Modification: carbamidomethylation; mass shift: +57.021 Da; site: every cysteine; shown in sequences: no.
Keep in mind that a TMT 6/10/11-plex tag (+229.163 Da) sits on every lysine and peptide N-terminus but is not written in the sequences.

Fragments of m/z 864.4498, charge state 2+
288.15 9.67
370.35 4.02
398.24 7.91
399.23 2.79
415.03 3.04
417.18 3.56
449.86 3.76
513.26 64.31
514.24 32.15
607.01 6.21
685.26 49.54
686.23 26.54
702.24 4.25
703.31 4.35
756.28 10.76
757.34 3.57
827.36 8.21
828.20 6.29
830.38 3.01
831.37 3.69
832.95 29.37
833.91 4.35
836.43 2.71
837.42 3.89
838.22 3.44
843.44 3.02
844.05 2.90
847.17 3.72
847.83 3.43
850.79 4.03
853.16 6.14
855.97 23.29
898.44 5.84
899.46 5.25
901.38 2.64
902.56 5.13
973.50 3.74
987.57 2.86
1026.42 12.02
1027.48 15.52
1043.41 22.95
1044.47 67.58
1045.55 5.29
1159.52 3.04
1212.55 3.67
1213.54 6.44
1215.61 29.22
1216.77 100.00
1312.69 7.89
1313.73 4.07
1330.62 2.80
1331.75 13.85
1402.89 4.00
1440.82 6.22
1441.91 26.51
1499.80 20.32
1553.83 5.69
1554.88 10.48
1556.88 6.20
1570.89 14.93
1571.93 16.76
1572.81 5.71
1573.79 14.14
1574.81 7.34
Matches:
* PADGDAAAQWVEIR (near certain)
Modified residues: only the fixed ones | Formula: C73[13C]4H119N20[15N]O24 | Calculated monoisotopic mass: 1726.8841 Da | Mass error: +0.5 ppm | Share of listed intensity explained: 36% | Cleavages seen: 11 of 13 | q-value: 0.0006 | Protein match: D-aminoacyl-tRNA deacylase 2 (Dtd2, Q8BHA3) | Neutral mass: 1726.885 Da | Residues the ladder does not order: P1-A2, G4-D5
Peak annotations: y2 288.15; a2 370.35; b2 398.24; y3 417.18; b3 513.26; b5 685.26; b5 iso1 686.23; y5 702.24; b6 756.28; b6 iso1 757.34; b7 827.36; y6 830.38; b8 898.44; y7 901.38; b9 1026.42; y9 1043.41; b10 1212.55; y11 1215.61; y12-H2O 1312.69; y12-H2O iso1 1313.73; y12 1330.62; b13 1553.83

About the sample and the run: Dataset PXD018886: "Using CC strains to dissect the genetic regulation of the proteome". Taxonomy: Mus musculus. Conditions of this sample: material: liver; strain: Collaborative Cross inbred strains (mixed); mixed: 10 Collaborative Cross mice of both sexes plus pooled reference channel. Enzyme used for proteolysis: trypsin. Fragment spectra were generated by CID and measured on Orbitrap Fusion Lumos. Fragment masses are of low resolution, good to about 0.5 m/z.